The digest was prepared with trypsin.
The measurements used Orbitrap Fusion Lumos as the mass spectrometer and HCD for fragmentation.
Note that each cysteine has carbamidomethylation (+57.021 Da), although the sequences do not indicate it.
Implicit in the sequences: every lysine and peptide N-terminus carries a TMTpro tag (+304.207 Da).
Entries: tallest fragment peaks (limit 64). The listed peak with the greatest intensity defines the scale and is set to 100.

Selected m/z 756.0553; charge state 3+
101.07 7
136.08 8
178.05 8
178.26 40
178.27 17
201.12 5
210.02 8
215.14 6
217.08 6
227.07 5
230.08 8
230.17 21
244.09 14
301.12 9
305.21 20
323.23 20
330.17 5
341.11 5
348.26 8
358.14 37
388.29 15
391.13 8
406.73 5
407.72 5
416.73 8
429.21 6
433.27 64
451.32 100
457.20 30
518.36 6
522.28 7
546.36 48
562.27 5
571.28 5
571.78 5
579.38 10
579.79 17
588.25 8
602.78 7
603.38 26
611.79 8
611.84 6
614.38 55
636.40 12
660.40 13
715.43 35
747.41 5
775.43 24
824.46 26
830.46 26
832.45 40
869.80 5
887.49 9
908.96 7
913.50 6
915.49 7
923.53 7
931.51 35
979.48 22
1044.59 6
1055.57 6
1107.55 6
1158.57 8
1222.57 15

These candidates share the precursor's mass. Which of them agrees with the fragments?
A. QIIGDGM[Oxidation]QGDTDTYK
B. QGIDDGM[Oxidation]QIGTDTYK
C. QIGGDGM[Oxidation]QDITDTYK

(C)
Matches among the b and y ions: 7 for A, 7 for B and 15 for C.

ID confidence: 0.99
What each peak is: 451.32 y1, 614.38 y2, 715.43 y3, 830.46 y4, 931.51 y5, 1044.59 y6, 433.27 b1, 546.36 b2, 603.38 b3, 660.40 b4, 775.43 b5, 832.45 b6, 979.48 b7, 1107.55 b8, 1222.57 b9, 406.73 y4-H2O 2+, 913.50 y5-H2O, 915.49 b7-CH4SO, 1158.57 b9-CH4SO, 518.36 a2, 215.14 internal-IT, 217.08 internal-TD, 230.08 internal-GGD, 244.09 internal-QD, 330.17 internal-DIT, 391.13 internal-M[Oxidation]QD, 101.07 Q immonium, 136.08 Y immonium, 305.21 cleaved tag